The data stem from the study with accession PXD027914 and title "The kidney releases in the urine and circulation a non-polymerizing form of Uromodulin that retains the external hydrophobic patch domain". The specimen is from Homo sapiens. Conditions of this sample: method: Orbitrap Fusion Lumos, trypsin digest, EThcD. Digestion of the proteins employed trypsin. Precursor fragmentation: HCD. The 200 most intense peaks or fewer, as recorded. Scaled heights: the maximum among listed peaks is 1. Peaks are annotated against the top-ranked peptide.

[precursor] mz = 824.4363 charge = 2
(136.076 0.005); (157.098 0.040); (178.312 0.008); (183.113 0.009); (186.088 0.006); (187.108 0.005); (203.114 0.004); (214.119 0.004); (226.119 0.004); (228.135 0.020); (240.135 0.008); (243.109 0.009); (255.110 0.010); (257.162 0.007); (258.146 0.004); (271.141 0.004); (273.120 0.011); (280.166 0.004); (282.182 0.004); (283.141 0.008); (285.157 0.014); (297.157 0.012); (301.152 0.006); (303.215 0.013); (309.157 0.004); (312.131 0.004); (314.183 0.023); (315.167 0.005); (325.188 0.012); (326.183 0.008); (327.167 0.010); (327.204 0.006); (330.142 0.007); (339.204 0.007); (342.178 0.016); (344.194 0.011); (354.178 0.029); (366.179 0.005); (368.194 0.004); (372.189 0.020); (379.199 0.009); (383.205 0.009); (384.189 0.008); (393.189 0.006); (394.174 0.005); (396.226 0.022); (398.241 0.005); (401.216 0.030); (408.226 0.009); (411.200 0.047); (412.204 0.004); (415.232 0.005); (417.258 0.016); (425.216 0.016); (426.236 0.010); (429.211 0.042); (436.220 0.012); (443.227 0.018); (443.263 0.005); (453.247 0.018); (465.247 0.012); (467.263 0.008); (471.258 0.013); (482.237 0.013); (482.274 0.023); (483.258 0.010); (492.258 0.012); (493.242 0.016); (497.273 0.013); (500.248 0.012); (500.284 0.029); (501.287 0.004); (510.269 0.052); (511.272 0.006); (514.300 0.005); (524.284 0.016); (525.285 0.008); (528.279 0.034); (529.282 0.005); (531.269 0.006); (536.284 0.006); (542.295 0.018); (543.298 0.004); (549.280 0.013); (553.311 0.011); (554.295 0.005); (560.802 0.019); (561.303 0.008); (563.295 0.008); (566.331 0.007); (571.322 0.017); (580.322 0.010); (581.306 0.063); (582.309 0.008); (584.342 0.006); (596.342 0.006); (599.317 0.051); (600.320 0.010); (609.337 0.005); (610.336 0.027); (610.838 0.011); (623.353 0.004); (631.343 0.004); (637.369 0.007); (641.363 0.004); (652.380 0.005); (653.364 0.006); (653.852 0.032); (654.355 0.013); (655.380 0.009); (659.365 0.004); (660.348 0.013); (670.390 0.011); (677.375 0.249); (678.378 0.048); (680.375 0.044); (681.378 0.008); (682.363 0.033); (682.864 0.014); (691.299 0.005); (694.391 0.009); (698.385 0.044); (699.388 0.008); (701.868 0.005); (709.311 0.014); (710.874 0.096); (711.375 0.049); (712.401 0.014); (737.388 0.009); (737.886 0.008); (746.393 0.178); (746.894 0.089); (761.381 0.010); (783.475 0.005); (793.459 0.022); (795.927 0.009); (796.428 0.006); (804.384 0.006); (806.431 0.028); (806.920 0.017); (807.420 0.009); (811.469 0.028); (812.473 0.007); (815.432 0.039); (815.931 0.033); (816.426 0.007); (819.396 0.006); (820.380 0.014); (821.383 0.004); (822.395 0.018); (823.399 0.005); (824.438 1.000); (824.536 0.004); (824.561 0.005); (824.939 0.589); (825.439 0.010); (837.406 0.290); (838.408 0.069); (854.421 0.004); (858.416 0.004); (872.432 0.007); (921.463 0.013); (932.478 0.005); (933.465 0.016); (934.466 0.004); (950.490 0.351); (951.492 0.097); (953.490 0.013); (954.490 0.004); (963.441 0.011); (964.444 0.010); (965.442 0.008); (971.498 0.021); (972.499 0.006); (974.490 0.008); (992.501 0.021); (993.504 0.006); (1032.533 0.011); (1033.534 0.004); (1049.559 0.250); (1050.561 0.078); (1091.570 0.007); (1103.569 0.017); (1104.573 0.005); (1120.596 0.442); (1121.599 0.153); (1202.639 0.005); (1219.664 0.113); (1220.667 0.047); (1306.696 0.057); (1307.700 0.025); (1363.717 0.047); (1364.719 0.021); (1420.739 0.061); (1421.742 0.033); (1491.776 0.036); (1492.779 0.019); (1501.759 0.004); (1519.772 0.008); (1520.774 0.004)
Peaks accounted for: [(303.215, "y2"), (417.258, "y3"), (580.322, "y4"), (677.375, "y5"), (837.406, "y6"), (950.490, "y7"), (1049.559, "y8"), (1120.596, "y9"), (560.802, "y9^2"), (1219.664, "y10"), (610.336, "y10^2"), (1306.696, "y11"), (653.852, "y11^2"), (1363.717, "y12"), (682.363, "y12^2"), (1420.739, "y13"), (710.874, "y13^2"), (1491.776, "y14"), (746.393, "y14^2"), (795.927, "y15^2"), (157.098, "b2"), (228.135, "b3"), (285.157, "b4"), (342.178, "b5"), (429.211, "b6"), (528.279, "b7"), (599.317, "b8"), (698.385, "b9"), (811.469, "b10"), (971.498, "b11"), (1501.759, "b15"), (563.295, "y4-NH3"), (660.348, "y5-NH3"), (820.380, "y6-NH3"), (933.465, "y7-NH3"), (1032.533, "y8-NH3"), (1103.569, "y9-NH3"), (1202.639, "y10-NH3"), (701.868, "y13-H2O^2"), (737.388, "y14-H2O^2"), (411.200, "b6-H2O"), (510.269, "b7-H2O"), (581.306, "b8-H2O"), (680.375, "b9-H2O"), (793.459, "b10-H2O"), (953.490, "b11-H2O"), (257.162, "a4"), (314.183, "a5"), (401.216, "a6"), (500.284, "a7"), (571.322, "a8"), (670.390, "a9"), (783.475, "a10"), (815.432, "precursor-H2O^2"), (824.438, "precursor^2"), (186.088, "AGG internal"), (187.108, "SV internal"), (240.135, "SVA-H2O internal"), (258.146, "SVA internal"), (273.120, "AGGS internal"), (301.152, "GGSV internal"), (315.167, "GSVA internal"), (531.269, "PYNR internal"), (136.076, "immonium Y"), (412.204, "b6-H2O iso1"), (501.287, "a7 iso1"), (511.272, "b7-H2O iso1"), (529.282, "b7 iso1"), (561.303, "y9^2 iso1"), (582.309, "b8-H2O iso1"), (600.320, "b8 iso1"), (610.838, "y10^2 iso1"), (654.355, "y11^2 iso1"), (678.378, "y5 iso1"), (681.378, "b9-H2O iso1"), (682.864, "y12^2 iso1"), (699.388, "b9 iso1"), (711.375, "y13^2 iso1"), (737.886, "y14-H2O^2 iso1"), (746.894, "y14^2 iso1"), (796.428, "y15^2 iso1"), (812.473, "b10 iso1"), (815.931, "precursor-H2O^2 iso1"), (816.426, "precursor-H2O^2 iso2"), (821.383, "y6-NH3 iso1"), (824.939, "precursor^2 iso1"), (825.439, "precursor^2 iso2"), (838.408, "y6 iso1"), (934.466, "y7-NH3 iso1"), (951.492, "y7 iso1"), (954.490, "b11-H2O iso1"), (972.499, "b11 iso1"), (1033.534, "y8-NH3 iso1"), (1050.561, "y8 iso1"), (1104.573, "y9-NH3 iso1"), (1121.599, "y9 iso1"), (1220.667, "y10 iso1"), (1307.700, "y11 iso1"), (1364.719, "y12 iso1"), (1421.742, "y13 iso1"), (1492.779, "y14 iso1")]
Best hit: GVAGGSVAVLC[Carbamidomethyl]PYNRK
How sure: confident, 99%
Modifications: carbamidomethylation on C11
Precursor error: +1.1 ppm
Matched intensity: 86%
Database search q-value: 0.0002
Protein match: Polymeric immunoglobulin receptor (PIGR, P01833)
Protein positions: 361-376
Taxon: Homo sapiens
Neutral mass: 1646.858 Da